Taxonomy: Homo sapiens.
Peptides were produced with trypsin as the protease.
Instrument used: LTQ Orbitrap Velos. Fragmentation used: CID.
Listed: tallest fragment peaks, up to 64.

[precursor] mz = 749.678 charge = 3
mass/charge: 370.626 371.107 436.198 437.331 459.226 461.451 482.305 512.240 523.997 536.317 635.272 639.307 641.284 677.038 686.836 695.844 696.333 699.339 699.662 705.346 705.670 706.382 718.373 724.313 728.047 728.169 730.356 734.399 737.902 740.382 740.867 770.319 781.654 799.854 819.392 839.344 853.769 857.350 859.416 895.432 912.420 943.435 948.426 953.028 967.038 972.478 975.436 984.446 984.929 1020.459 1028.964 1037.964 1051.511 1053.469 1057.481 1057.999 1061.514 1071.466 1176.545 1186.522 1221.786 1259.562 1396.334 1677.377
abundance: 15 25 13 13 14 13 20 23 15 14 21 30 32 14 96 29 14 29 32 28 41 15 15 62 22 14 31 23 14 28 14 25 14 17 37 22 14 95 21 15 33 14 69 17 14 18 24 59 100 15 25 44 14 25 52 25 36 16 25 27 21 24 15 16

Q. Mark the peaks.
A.
- 512.240: y(4)+
- 641.284: y(5)+ +E
- 770.319: y(6)+ +E
- 857.350: y(7)+ +S
- 1071.466: y(9)+ +TL
- 1186.522: y(10)+ +D
- 1037.964: y(18)++
- 635.272: b(6)+
- 819.392: b(8)+ +IA
- 948.426: b(9)+ +E
- 1061.514: b(10)+ +L
- 1176.545: b(11)+ +D
- 1057.481: b(19)++
- 839.344: y(7)-H2O+
- 1053.469: y(9)-H2O+
- 1028.964: y(18)-H2O++
- 1259.562: b(12)-H2O+

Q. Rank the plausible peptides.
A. TAFDEAIAELDTLSEESYKD
P(correct): 99%